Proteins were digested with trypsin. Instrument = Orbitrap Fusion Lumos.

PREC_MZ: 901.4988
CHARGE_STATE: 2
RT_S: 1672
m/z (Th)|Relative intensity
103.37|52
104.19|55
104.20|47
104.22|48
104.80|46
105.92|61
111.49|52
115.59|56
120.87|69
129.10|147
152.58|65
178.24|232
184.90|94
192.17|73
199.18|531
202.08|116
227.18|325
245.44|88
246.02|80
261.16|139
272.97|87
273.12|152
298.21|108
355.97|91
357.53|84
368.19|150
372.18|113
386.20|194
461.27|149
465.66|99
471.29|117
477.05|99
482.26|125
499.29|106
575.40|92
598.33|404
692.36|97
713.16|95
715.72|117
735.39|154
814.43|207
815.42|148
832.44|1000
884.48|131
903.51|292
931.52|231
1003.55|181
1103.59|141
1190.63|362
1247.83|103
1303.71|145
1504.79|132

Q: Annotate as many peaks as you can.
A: 261.16 is y2, 461.27 is y4, 598.33 is y5, 735.39 is y6, 832.44 is y7, 931.52 is y8, 1103.59 is y10, 1190.63 is y11, 1303.71 is y12, 1504.79 is y14, 227.18 is b2, 298.21 is b3, 499.29 is b5, 129.10 is y1-18, 814.43 is y7-18, 815.42 is y7-17, 482.26 is b5-17, 199.18 is a2, 471.29 is a5, 202.08 is internal SN, 273.12 is internal ASN, 372.18 is internal PHH, 386.20 is internal IASN

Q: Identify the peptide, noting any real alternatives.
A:
* IIASNLSTAVPHHSLNK: high, 99%

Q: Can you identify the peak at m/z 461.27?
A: m/z 461.27 represents y4, namely the last 4 residues (SLNK), charge 1+.